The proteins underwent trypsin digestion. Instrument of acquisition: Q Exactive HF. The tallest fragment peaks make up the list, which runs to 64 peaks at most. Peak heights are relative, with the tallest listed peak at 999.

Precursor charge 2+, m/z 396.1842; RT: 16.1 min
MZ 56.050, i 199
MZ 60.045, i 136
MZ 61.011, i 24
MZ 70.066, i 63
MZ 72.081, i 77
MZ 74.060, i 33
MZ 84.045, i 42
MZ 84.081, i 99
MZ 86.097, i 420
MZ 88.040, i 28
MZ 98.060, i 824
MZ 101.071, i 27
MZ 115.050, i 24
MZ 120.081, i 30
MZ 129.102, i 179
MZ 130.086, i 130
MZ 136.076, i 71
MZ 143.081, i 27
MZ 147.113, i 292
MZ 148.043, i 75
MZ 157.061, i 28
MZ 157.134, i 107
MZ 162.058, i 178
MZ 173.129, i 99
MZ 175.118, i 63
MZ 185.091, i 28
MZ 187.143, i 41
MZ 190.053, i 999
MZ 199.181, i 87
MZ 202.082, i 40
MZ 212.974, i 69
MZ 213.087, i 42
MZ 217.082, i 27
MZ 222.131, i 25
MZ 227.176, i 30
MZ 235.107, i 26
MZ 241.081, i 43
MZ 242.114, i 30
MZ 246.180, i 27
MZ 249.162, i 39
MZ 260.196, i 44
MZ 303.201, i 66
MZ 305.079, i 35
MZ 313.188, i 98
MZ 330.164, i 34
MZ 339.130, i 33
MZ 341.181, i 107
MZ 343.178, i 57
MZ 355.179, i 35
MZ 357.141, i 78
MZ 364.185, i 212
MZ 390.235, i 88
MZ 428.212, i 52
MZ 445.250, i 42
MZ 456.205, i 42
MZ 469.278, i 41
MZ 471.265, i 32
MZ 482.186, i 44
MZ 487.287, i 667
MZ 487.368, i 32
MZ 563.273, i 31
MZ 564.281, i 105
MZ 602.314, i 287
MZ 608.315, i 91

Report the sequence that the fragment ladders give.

The uncharged mass of the precursor at m/z 396.1842 (2+) is 790.354 Da.

Series: y; read from: C-terminus; start: water plus a proton (19.018):
y1 147.113: +128.095 = K
y2 246.180: +99.067 = V
y3 303.201: +57.021 = G
y4 390.235: +87.034 = S
y5 487.287: +97.052 = P
y6 602.314: +115.027 = D
From the last y ion to the intact peptide (MH+): 189.05 = M(+15.99) with the terminal +42.01

b ladder from the N-terminus, baseline proton = 1.007:
b1 190.053: +189.046 = M(+15.99) with the terminal +42.01
b2 305.079: +115.026 = D

The matched peptide is (ac)-M(ox)DPSGVK, calculated mass 790.353 Da.

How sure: 0.99
What each peak is: 190.053 = b1; 487.287 = y5; 147.113 = y1; 602.314 = y6; 364.185 = precursor-64(2+); 129.102 = y1-18; 162.058 = a1; 60.045 = immonium S; 130.086 = y1-17; 341.181 = int PSGV; 84.081 = immonium K-17; 390.235 = y4; 357.141 = int DPSG; 72.081 = immonium V; 303.201 = y3; 70.066 = immonium P; 482.186 = b5-64; 241.081 = b2-64; 213.087 = int DP; 469.278 = y5-18; 305.079 = b2; 242.114 = int PSG; 88.040 = immonium D; 185.091 = int PS; 246.180 = y2